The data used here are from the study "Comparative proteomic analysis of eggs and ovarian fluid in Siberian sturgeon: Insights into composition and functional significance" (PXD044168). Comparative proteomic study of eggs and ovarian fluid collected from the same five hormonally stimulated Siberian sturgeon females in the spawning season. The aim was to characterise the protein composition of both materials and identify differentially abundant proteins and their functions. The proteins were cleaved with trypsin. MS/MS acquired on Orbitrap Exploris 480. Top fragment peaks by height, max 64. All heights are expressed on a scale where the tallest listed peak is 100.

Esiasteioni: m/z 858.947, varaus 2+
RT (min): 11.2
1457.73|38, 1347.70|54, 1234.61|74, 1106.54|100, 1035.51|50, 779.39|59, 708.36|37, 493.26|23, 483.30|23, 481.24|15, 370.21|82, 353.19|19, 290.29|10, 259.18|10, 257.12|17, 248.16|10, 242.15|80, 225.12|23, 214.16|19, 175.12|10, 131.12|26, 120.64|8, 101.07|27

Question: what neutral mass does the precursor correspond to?
The neutral mass is 1715.879 Da, from (m/z − 1.00728) × 2.

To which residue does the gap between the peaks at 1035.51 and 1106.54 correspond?
A gap of 71.03 fits alanine (A), residue mass 71.04.

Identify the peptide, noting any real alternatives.
IQQLQAQQASQSGTTK (prob. 99%)

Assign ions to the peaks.
248.16 = y2; 493.26 = y5; 708.36 = y7; 779.39 = y8; 1035.51 = y10; 1106.54 = y11; 1234.61 = y12; 1347.70 = y13; 242.15 = b2; 370.21 = b3; 483.30 = b4; 1457.73 = y14-H2O; 225.12 = b2-NH3; 353.19 = b3-NH3; 214.16 = a2; 257.12 = QQ internal; 101.07 = imm. Q

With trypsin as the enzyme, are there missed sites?
Zero.

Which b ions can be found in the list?
b2, b3 and b4.

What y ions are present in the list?
y2, y5, y7, y8, y10, y11, y12 and y13.

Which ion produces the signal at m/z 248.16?
For m/z 248.16, the assignment is y2: the last 2 residues (TK), charge 1+.